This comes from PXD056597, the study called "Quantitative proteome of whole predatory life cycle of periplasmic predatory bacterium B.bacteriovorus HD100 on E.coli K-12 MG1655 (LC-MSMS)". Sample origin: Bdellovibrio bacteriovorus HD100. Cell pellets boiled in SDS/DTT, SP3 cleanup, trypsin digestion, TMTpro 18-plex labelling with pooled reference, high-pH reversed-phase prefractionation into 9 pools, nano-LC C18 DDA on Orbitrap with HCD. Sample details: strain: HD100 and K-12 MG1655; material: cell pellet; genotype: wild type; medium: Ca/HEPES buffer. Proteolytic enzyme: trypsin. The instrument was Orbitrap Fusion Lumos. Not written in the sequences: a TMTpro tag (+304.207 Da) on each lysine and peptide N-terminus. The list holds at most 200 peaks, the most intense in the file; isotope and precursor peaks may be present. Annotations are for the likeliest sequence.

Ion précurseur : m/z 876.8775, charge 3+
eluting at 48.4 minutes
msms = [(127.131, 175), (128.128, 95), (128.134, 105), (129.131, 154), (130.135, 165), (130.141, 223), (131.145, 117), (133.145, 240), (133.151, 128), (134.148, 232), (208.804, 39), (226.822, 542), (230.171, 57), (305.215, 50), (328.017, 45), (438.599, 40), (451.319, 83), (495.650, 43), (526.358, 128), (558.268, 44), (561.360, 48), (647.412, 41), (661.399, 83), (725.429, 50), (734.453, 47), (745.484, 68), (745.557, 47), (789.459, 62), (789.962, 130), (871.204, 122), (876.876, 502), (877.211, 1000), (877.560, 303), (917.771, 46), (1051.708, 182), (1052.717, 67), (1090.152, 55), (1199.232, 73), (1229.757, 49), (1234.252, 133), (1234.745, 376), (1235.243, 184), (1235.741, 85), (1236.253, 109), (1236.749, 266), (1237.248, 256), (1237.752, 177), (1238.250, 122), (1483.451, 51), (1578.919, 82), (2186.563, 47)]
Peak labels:
451.32 y(1)
1051.71 y(4)
526.36 y(4)^2
561.36 b(5)^2
661.40 b(7)^2
725.43 b(8)^2
789.46 b(9)^2
871.20 precursor-NH3^3
876.88 precursor^3
305.22 whole tag
127.13 reporter ion
128.13 reporter ion
128.13 reporter ion
129.13 reporter ion
130.14 reporter ion
130.14 reporter ion
131.15 reporter ion
133.15 reporter ion
133.15 reporter ion
134.15 reporter ion
877.21 precursor^3+i
1052.72 y(4)+i
Likeliest peptide: AKIEAAEQQPAKK (0.99)
Modified residues: only the fixed ones | Chemical formula: C93[13C]28H206N22[15N]8O32 | Precursor mass error: -0.4 ppm | Bonds covered: 5 of 12 | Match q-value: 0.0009 | Protein match: ATP synthase epsilon chain (atpC, Q6MGM8) | Protein's organism: Bdellovibrio bacteriovorus | Measured neutral mass: 2627.611 Da | Stretches of unproven order: A1-A5, A6-E7, P10-K12